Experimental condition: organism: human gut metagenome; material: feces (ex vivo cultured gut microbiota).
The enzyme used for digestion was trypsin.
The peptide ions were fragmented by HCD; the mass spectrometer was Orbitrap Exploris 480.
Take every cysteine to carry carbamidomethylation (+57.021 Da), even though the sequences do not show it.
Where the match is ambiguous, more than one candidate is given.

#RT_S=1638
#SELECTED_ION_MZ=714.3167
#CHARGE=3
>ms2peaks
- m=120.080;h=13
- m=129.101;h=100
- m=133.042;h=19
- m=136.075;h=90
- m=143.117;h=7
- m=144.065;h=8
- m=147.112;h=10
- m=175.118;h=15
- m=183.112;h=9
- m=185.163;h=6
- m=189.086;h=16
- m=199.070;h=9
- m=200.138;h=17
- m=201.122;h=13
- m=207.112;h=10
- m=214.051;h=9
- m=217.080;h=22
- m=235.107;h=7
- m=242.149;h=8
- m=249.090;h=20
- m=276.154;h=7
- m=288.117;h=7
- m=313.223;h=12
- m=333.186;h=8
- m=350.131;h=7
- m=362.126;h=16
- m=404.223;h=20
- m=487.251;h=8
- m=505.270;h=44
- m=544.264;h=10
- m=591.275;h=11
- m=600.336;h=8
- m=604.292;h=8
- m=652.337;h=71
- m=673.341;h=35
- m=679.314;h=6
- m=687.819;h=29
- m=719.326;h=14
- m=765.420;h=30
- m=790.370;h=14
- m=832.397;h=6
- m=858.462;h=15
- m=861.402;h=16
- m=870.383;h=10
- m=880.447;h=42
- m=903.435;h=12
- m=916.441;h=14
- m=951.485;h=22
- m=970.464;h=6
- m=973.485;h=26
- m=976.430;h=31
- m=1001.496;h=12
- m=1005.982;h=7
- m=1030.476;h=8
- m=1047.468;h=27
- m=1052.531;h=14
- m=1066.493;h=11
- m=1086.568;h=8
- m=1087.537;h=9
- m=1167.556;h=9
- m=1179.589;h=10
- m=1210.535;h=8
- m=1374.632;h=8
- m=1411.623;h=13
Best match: AGICGSCAMM(+15.99)IN(+0.98)GKPGLACR 50%; or AGICGSCAM(+15.99)MIN(+0.98)GKPGLACR 40%
Too few site-determining ions to place the modification firmly.
Precursor neutral mass: 2139.928 Da
Assignments (best match): y6 = 673.34, y9 = 973.49, imm(C(cam)) = 133.04, y8 = 858.46, y1 = 175.12, y16 2+ = 870.38, y10 = 1086.57, y9 2+ = 487.25, b3 = 242.15